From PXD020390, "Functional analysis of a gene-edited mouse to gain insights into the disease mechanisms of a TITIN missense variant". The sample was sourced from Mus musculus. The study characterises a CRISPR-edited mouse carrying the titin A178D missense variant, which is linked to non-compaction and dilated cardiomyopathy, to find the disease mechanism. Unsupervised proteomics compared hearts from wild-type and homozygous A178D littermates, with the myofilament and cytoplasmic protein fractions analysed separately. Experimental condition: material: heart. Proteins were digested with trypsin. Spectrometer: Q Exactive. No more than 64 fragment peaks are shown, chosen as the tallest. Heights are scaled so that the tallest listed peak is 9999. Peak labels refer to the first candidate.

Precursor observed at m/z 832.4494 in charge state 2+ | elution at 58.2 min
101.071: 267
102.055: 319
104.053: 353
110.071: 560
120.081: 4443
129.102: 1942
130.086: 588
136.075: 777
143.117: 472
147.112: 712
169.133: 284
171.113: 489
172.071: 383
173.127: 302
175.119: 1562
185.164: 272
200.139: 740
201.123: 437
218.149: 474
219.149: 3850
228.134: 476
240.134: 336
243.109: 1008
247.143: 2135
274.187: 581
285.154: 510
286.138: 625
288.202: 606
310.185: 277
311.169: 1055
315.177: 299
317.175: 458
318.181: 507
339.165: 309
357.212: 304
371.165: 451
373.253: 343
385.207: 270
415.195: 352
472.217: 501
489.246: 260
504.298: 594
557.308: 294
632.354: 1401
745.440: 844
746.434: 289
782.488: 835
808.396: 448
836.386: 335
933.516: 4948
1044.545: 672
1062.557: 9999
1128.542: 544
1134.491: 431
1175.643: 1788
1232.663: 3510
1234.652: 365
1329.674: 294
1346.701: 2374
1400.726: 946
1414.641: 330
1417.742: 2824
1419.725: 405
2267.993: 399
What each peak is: 175.12 is y1; 274.19 is y2; 373.25 is y3; 504.30 is y4; 632.35 is y5; 745.44 is y6; 933.52 is y8; 1062.56 is y9; 1175.64 is y10; 1232.66 is y11; 1346.70 is y12; 1417.74 is y13; 247.14 is b2; 318.18 is b3; 489.25 is b5; 1044.55 is y9-H2O; 1329.67 is y12-NH3; 1400.73 is y13-NH3; 415.20 is b4-NH3; 472.22 is b5-NH3; 219.15 is a2; 143.12 is VA-CO internal; 171.11 is VA internal; 172.07 is NG internal; 173.13 is SI-CO internal; 201.12 is SI internal; 243.11 is ANG internal; 285.15 is VAN internal; 101.07 is imm(Q); 102.06 is imm(E); 104.05 is imm(M); 120.08 is imm(F)
Candidate: FVANGIETSIQMVVR
Match confidence: 99%
Next best: none
PTMs: none
Molecular formula: C73H122N20O22S
Monoisotopic mass: 1662.8763 Da
Matched intensity: 75%
Backbone bonds with an ion: 12 of 14
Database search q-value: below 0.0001
Protein: Obscurin (Obscn, A2AAJ9)